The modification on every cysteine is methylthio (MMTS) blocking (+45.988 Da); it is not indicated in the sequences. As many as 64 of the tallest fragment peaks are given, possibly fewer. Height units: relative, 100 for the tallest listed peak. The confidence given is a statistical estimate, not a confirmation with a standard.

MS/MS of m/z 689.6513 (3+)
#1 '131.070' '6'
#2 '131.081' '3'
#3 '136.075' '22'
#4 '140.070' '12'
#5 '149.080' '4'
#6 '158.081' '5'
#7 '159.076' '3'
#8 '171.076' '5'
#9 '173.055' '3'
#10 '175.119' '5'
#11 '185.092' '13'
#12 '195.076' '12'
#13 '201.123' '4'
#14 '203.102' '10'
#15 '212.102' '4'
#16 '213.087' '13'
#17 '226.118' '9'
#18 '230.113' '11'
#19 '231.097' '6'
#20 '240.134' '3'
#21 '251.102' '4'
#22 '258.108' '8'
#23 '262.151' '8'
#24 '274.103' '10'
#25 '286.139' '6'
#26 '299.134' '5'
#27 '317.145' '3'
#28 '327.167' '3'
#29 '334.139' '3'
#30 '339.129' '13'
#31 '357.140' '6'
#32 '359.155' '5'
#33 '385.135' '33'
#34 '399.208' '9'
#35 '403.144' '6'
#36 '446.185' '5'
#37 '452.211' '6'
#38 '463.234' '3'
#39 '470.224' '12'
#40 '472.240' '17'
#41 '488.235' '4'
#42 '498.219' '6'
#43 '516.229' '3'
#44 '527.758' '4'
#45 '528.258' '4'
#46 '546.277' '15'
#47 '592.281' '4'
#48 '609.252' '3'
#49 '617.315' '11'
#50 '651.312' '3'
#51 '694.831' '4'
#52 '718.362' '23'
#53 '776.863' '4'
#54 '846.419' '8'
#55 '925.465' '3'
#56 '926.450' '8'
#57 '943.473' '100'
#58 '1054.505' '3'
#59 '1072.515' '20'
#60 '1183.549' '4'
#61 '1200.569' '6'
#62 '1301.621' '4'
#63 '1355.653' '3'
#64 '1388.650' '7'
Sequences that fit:
* ETGDIYSTQEPQTAFHSR (prob. 0.99)
Mods: none
Molecular formula: C88H131N25O33
Error: -1.0 ppm
Intensity explained: 80%
Cleavages seen: 15 of 17
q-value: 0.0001
Protein's organism: Marchantia polymorpha
Neutral mass: 2065.932 Da
Annotated peaks: 131.081: internal TG-CO, 136.075: imm(Y), 159.076: internal TG, 173.055: internal GD, 175.119: y(1)+, 203.102: a(2)+, 212.102: internal TQ-H2O, 213.087: b(2)-H2O+, 226.118: internal PQ, 230.113: internal TQ, 231.097: b(2)+, 251.102: internal YS, 258.108: internal QE, 262.151: y(2)+, 274.103: internal TGD, 286.139: internal GDI, 299.134: internal STQ-H2O, 317.145: internal STQ, 327.167: internal PQT, 359.155: internal TQE, 385.135: b(4)-H2O+, 399.208: y(3)+, 403.144: b(4)+, 446.185: internal STQE, 463.234: y(8)-H2O++, 472.240: y(8)++, 488.235: a(5)+, 498.219: b(5)-H2O+, 516.229: b(5)+, 527.758: y(9)-H2O++, 528.258: y(9)-H2O++ M+1, 546.277: y(4)+, 592.281: y(10)-NH3++, 617.315: y(5)+, 651.312: y(11)++, 694.831: y(12)++, 718.362: y(6)+, 846.419: y(7)+, 925.465: y(8)-H2O+, 926.450: y(8)-NH3+, 943.473: y(8)+, 1054.505: y(9)-H2O+, 1072.515: y(9)+, 1183.549: y(10)-NH3+, 1200.569: y(10)+, 1301.621: y(11)+, 1388.650: y(12)+

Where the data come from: The material is from Marchantia polymorpha. Peptides were generated by digestion with trypsin. The fragmentation method was HCD, and the measurements were made on Orbitrap Exploris 480.